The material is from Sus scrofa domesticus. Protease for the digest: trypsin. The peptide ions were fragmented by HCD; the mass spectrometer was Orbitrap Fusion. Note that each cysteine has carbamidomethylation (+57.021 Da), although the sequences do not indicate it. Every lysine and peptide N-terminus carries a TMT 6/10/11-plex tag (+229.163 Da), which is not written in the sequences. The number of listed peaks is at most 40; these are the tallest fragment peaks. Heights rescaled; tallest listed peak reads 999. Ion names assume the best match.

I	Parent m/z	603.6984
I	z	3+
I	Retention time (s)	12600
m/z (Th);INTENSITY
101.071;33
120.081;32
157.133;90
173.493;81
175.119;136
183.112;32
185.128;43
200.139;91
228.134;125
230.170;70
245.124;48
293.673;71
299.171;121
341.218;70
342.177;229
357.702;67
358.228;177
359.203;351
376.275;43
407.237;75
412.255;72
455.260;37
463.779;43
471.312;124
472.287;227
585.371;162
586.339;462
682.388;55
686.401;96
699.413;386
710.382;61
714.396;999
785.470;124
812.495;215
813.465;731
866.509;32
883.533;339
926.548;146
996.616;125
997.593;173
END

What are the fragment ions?
175.12: y1, 359.20: y3, 472.29: y4, 585.37: y5, 699.41: y6, 812.50: y7, 883.53: y8, 996.62: y9, 358.23: b1, 471.31: b2, 586.34: b3, 714.40: b4, 813.47: b5, 926.55: b6, 997.59: b7, 245.12: y2-NH3, 342.18: y3-NH3, 455.26: y4-NH3, 228.13: y4-NH3 2+, 682.39: y6-NH3, 866.51: y8-NH3, 686.40: a4, 785.47: a5, 157.13: internal-IA-CO, 185.13: internal-IA, 299.17: internal-AIN, 341.22: internal-QVI, 412.26: internal-QVIA, 101.07: Q immonium, 230.17: cleaved tag

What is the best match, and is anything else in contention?
QLDQVIAINLLPSR
ID confidence: very strong

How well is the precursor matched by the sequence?
+0.6 ppm, based on a calculated m/z of 603.6980.

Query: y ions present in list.
y1, y3, y4, y5, y6, y7, y8 and y9.

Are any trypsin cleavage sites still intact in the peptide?
Missed sites: 0.

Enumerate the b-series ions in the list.
b1, b2, b3, b4, b5, b6 and b7.